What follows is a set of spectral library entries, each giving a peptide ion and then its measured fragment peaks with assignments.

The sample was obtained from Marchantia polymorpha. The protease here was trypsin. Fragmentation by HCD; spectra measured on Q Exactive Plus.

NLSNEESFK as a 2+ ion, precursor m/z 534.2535
101.071 ... 2
102.055 ... 3 (E immonium)
120.081 ... 6 (F immonium)
129.102 ... 14 (y1-H2O)
130.086 ... 7 (y1-NH3)
136.075 ... 9
141.101 ... 4
143.117 ... 3
147.112 ... 13 (y1)
155.118 ... 14
171.112 ... 2
173.128 ... 3 (int(LS-CO))
175.119 ... 5
183.112 ... 20 (int(LS-H2O))
200.139 ... 100 (a2)
201.123 ... 4 (int(LS))
202.082 ... 2 (int(SN))
211.107 ... 6 (b2-NH3)
228.134 ... 22 (b2)
232.140 ... 2
234.144 ... 3
239.094 ... 3
240.095 ... 3
244.093 ... 2 (int(NE))
244.165 ... 2
249.159 ... 6
277.152 ... 3 (y2-NH3)
281.113 ... 3
285.155 ... 2
294.181 ... 8 (y2)
315.166 ... 2 (b3)
331.124 ... 3 (int(SNE))
381.212 ... 15 (y3)
392.212 ... 5
432.190 ... 3
446.225 ... 3
460.168 ... 3 (int(SNEE))
482.223 ... 5
492.246 ... 4 (y4-H2O)
503.265 ... 3
505.295 ... 3
508.223 ... 3
510.254 ... 9 (y4)
517.226 ... 4
525.256 ... 2
529.185 ... 2
531.260 ... 2
604.365 ... 2
621.287 ... 2 (y5-H2O)
639.297 ... 5 (y5)
677.319 ... 3
753.338 ... 15 (y6)
790.406 ... 5
791.399 ... 3
804.369 ... 2
805.365 ... 3
806.384 ... 2
822.358 ... 5 (y7-H2O)
823.348 ... 5 (y7-NH3)
840.371 ... 81 (y7)
945.430 ... 2
953.463 ... 4 (y8)
954.455 ... 2
963.439 ... 18
Confidence: 99%

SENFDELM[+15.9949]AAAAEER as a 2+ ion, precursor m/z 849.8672
120.081 ... 14 (F immonium)
135.728 ... 5
171.076 ... 6
175.119 ... 26 (y1)
189.086 ... 24 (a2)
199.071 ... 3 (b2-H2O)
217.081 ... 58 (b2)
234.123 ... 32 (int(NF-CO))
244.092 ... 4 (int(EN))
245.075 ... 5 (int(DE))
262.118 ... 28 (int(NF))
263.101 ... 5 (int(FD))
303.129 ... 5 (a3)
304.161 ... 41 (y2)
313.112 ... 7 (b3-H2O)
331.124 ... 58 (b3)
358.161 ... 6 (int(DEL))
360.119 ... 4
372.158 ... 4
377.146 ... 18 (int(NFD))
392.145 ... 10 (int(FDE))
433.208 ... 28 (y3)
450.197 ... 15 (a4)
460.184 ... 4 (b4-H2O)
461.163 ... 4 (b4-NH3)
478.192 ... 18 (b4)
489.161 ... 5
504.241 ... 55 (y4)
506.185 ... 11 (int(ENFD))
530.187 ... 5
558.178 ... 9
575.208 ... 6 (b5-H2O)
575.278 ... 77 (y5)
576.192 ... 8 (b5-NH3)
593.219 ... 12 (b5)
619.266 ... 4
646.313 ... 62 (y6)
687.221 ... 6
704.251 ... 9 (b6-H2O)
705.230 ... 7 (b6-NH3)
717.351 ... 100 (y7)
722.261 ... 9 (b6)
773.356 ... 4
800.393 ... 49 (y8-CH4SO)
817.330 ... 5 (b7-H2O)
817.868 ... 9 (prec-CH4SO²⁺)
818.325 ... 6 (b7-NH3)
835.344 ... 8 (b7)
846.367 ... 4
864.386 ... 87 (y8)
894.396 ... 7
913.472 ... 40 (y9-CH4SO)
977.470 ... 62 (y9)
1024.490 ... 6
1042.514 ... 25 (y10-CH4SO)
1088.504 ... 7 (y10-H2O)
1106.513 ... 41 (y10)
1157.541 ... 39 (y11-CH4SO)
1203.530 ... 7 (y11-H2O)
1221.539 ... 75 (y11)
1304.617 ... 17 (y12-CH4SO)
1368.607 ... 23 (y12)
1418.633 ... 6
1482.648 ... 10 (y13)
Confidence: 99%

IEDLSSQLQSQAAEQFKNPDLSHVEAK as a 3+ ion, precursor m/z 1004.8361
101.071 ... 5 (Q immonium)
129.102 ... 8 (y1-H2O)
159.091 ... 7
201.123 ... 13 (y2-NH3)
215.138 ... 35 (a2)
216.097 ... 5 (int(SQ))
218.150 ... 7 (y2)
229.118 ... 7 (int(DL))
243.133 ... 38 (b2)
245.076 ... 9 (int(ED))
303.129 ... 4 (int(SSQ))
316.149 ... 8 (int(DLS))
329.180 ... 6 (y3-H2O)
347.191 ... 9 (y3)
358.160 ... 100 (b3)
400.172 ... 5
416.213 ... 5 (int(LSSQ))
427.181 ... 13
443.249 ... 17 (a4)
445.192 ... 8 (int(EDLS))
446.259 ... 8 (y4)
471.244 ... 12 (b4)
540.264 ... 6 (b5-H2O)
558.275 ... 9 (b5)
583.319 ... 7 (y5)
619.329 ... 5 (y11²⁺)
644.323 ... 4
670.351 ... 9 (y6)
692.861 ... 4 (y12²⁺)
755.356 ... 6 (b7-H2O)
773.365 ... 10 (b7)
783.434 ... 13 (y7)
821.412 ... 6 (y14²⁺)
856.932 ... 10 (y15²⁺)
886.448 ... 7 (b8)
892.447 ... 14 (y16²⁺)
947.973 ... 6 (y17-NH3²⁺)
956.480 ... 9 (y17²⁺)
991.477 ... 5 (y18-NH3²⁺)
995.512 ... 31 (y9)
999.994 ... 36 (y18²⁺)
1055.022 ... 8 (y19-H2O²⁺)
1055.513 ... 27 (y19-NH3²⁺)
1064.025 ... 34 (y19²⁺)
1109.553 ... 17 (y10)
1120.564 ... 41 (y20²⁺)
1176.084 ... 11 (y21-NH3²⁺)
1184.595 ... 20 (y21²⁺)
1204.096 ... 6
1219.606 ... 10 (y22-NH3²⁺)
1220.092 ... 6
1228.116 ... 40 (y22²⁺)
1229.583 ... 5
1237.644 ... 6 (y11)
1245.602 ... 6
1262.635 ... 6
1263.121 ... 14 (y23-NH3²⁺)
1271.634 ... 63 (y23²⁺)
1273.092 ... 6
1328.173 ... 9 (y24²⁺)
1377.174 ... 6 (y25-NH3²⁺)
1384.725 ... 6 (y12)
1385.668 ... 28 (y25²⁺)
1450.211 ... 6 (y26²⁺)
Confidence: 99%

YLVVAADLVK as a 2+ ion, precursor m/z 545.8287
102.055 ... 2
104.053 ... 1
119.049 ... 1
120.081 ... 15
129.102 ... 6 (y1-H2O)
130.065 ... 2
130.086 ... 4 (y1-NH3)
136.075 ... 85 (Y immonium)
143.118 ... 2 (int(VA-CO))
147.112 ... 9 (y1)
171.112 ... 2 (int(VA))
171.149 ... 11 (int(VV-CO))
173.128 ... 1
175.119 ... 4
185.165 ... 7 (int(LV-CO))
199.144 ... 7 (int(VV))
201.122 ... 3
213.159 ... 4 (int(LV))
215.138 ... 2
233.164 ... 2
234.123 ... 2
246.180 ... 5 (y2)
247.073 ... 1
248.160 ... 6
249.159 ... 100 (a2)
249.186 ... 2
258.108 ... 3 (int(AAD))
270.181 ... 2 (int(VVA))
277.154 ... 71 (b2)
277.185 ... 2
300.154 ... 4 (int(ADL))
302.148 ... 1
328.186 ... 2 (int(DLV))
341.218 ... 1 (int(VVAA))
343.197 ... 3
348.192 ... 1
357.173 ... 5 (int(VAAD))
359.264 ... 7 (y3)
363.184 ... 2
371.191 ... 9 (int(AADL))
376.222 ... 12 (b3)
399.221 ... 3 (int(ADLV))
425.242 ... 2
442.267 ... 5
456.242 ... 4
470.260 ... 14
474.295 ... 5 (y4)
476.268 ... 3
477.265 ... 2
498.290 ... 3
541.334 ... 3
569.327 ... 14
589.353 ... 1
590.359 ... 2
616.365 ... 34 (y6)
668.398 ... 2
715.306 ... 2
715.433 ... 50 (y7)
780.312 ... 3
781.309 ... 4
814.501 ... 66 (y8)
879.385 ... 2
880.384 ... 2
927.585 ... 8 (y9)
Confidence: 99%

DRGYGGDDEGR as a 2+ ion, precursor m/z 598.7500
100.051 ... 3
102.055 ... 4 (E immonium)
104.071 ... 4
110.072 ... 3
112.087 ... 7 (R-NH3 immonium)
113.071 ... 4
115.087 ... 3
116.071 ... 5
122.081 ... 8
129.102 ... 22
130.086 ... 4
136.075 ... 4 (Y immonium)
139.072 ... 4
147.112 ... 9
158.092 ... 11 (y1-NH3)
161.092 ... 4
175.118 ... 18 (y1)
193.097 ... 4
202.081 ... 3
210.687 ... 3
213.086 ... 4
215.113 ... 8 (y2-NH3)
232.140 ... 44 (y2)
234.144 ... 8
255.108 ... 15 (b2-NH3)
267.310 ... 3
272.134 ... 10 (b2)
312.130 ... 12 (b3-NH3)
315.204 ... 3
326.144 ... 3
361.182 ... 58 (y3)
383.166 ... 4
447.197 ... 4
476.209 ... 24 (y4)
478.214 ... 3
492.216 ... 4 (b4)
532.720 ... 9 (y10-NH3²⁺)
538.183 ... 3
541.235 ... 100 (y10²⁺)
541.321 ... 4
559.235 ... 4
566.277 ... 13
568.246 ... 4
581.228 ... 7
589.749 ... 16 (prec-H2O²⁺)
590.234 ... 20 (prec-NH3²⁺)
606.266 ... 4 (b6)
649.299 ... 3
683.024 ... 3
692.307 ... 4
705.278 ... 18 (y7)
721.287 ... 30 (b7)
764.334 ... 3
821.349 ... 3
836.315 ... 48 (b8)
850.332 ... 3 (y8-H2O)
868.334 ... 6 (y8)
920.412 ... 6
925.362 ... 27 (y9)
937.362 ... 4 (a9)
965.365 ... 18 (b9)
966.354 ... 5
1022.365 ... 7
1040.387 ... 4
Confidence: 99%

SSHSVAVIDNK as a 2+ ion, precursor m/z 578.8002
101.071 ... 8
102.055 ... 9
110.071 ... 50 (H immonium)
120.081 ... 14
129.066 ... 10
129.102 ... 100 (y1-H2O)
130.086 ... 30 (y1-NH3)
136.076 ... 17
147.113 ... 66 (y1)
173.128 ... 9
175.119 ... 20
183.148 ... 8
186.123 ... 10
201.123 ... 8
215.140 ... 8
225.099 ... 13 (int(SH))
226.118 ... 21
244.129 ... 18 (y2-NH3)
248.160 ... 12
253.093 ... 8
258.144 ... 19 (int(SVA))
261.155 ... 63 (y2)
263.140 ... 14
270.181 ... 22 (int(VAV))
276.109 ... 13
294.118 ... 18 (b3-H2O)
310.176 ... 49
312.130 ... 20 (b3)
319.139 ... 12
323.132 ... 8
333.157 ... 10
351.200 ... 11
352.129 ... 9
376.182 ... 20 (y3)
381.150 ... 15 (b4-H2O)
387.199 ... 13
394.178 ... 8
399.161 ... 19 (b4)
404.231 ... 13
405.248 ... 10
432.223 ... 8
451.201 ... 10
480.218 ... 25 (b5-H2O)
482.763 ... 14 (y9-H2O²⁺)
487.302 ... 12
489.262 ... 22 (y4)
491.767 ... 40 (y9²⁺)
494.272 ... 10
498.221 ... 10
505.680 ... 9
515.298 ... 45
535.281 ... 15 (y10²⁺)
551.302 ... 50
561.292 ... 10
569.276 ... 25
569.719 ... 10
569.799 ... 11 (prec-H2O²⁺)
659.371 ... 26 (y6)
668.338 ... 18 (b7)
746.364 ... 10
758.438 ... 17 (y7)
845.472 ... 45 (y8)
846.462 ... 11
896.441 ... 11 (b9)
Confidence: 99%